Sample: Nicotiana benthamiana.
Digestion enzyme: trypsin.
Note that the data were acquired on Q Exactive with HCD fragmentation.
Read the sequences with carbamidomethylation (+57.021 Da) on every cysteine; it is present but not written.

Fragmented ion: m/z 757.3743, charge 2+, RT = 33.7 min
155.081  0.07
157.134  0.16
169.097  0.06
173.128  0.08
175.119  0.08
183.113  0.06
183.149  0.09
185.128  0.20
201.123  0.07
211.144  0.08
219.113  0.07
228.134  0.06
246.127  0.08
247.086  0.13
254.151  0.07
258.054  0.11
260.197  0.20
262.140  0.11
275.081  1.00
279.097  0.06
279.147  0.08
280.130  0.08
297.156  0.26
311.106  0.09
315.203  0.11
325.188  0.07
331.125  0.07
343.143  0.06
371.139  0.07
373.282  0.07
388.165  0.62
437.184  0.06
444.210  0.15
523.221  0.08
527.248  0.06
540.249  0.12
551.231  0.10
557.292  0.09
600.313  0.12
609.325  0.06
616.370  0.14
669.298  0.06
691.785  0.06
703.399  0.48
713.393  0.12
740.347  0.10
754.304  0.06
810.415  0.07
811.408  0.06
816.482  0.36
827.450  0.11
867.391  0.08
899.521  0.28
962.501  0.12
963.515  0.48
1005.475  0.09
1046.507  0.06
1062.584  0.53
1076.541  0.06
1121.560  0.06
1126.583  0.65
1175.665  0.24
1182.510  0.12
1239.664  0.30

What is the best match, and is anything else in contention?
NCLYM[+15.9949]ISNEIIK
How sure: almost certain, 99%

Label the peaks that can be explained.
{"y2+": 260.197, "y3+": 373.282, "y5+": 616.370, "y6+": 703.399, "y7+": 816.482, "y8+": 963.515, "y9+": 1126.583, "y10+": 1239.664, "b2+": 275.081, "b3+": 388.165, "b4+": 551.231, "y8-CH4SO+": 899.521, "y9-CH4SO+": 1062.584, "y10-CH4SO+": 1175.665, "b2-NH3+": 258.054, "b3-NH3+": 371.139, "a2+": 247.086, "IS-CO internal": 173.128, "IS-H2O internal": 183.113, "IS internal": 201.123, "YM[+15.9949] internal": 311.106, "SNE internal": 331.125, "CLY internal": 437.184, "ISNE internal": 444.210}

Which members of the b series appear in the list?
b2, b3 and b4.

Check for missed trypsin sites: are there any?
Missed cleavages: none.

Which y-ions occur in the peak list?
y2, y3, y5, y6, y7, y8, y9 and y10.

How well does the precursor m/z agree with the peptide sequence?
Computed m/z 757.3731, giving +1.6 ppm error.